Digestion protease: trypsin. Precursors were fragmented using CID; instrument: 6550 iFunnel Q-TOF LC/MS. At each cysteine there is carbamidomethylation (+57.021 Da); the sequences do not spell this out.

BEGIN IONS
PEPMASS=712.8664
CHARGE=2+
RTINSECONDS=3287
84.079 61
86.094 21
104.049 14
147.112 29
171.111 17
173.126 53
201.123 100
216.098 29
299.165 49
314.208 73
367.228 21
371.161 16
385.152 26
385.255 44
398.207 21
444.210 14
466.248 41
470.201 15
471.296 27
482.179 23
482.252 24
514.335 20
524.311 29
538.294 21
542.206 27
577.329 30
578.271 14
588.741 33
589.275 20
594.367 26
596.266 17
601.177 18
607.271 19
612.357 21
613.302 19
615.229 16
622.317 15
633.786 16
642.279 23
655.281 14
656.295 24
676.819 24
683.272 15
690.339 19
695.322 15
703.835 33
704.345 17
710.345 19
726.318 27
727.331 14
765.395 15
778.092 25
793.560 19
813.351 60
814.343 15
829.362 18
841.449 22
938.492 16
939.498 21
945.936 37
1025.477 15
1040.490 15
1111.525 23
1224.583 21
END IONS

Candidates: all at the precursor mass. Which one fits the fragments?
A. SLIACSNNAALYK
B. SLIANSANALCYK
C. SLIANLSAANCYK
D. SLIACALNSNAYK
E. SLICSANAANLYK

Best fit: C
Count of matched b and y ions: 6 for A, 7 for B, 10 for C, 6 for D and 5 for E.

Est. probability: 99%
Peak labels:
201.123 b2
314.208 b3
813.351 y7
173.126 a2
147.112 y1
726.318 y6
594.367 b6-H2O
482.252 b5-NH3
1111.525 y10
86.094 Imm-L/I
612.357 b6
1224.583 y11
367.228 b4-H2O
704.345 parent-NH3(2+)
938.492 b10-NH3
1040.490 y9
470.201 y3
655.281 y5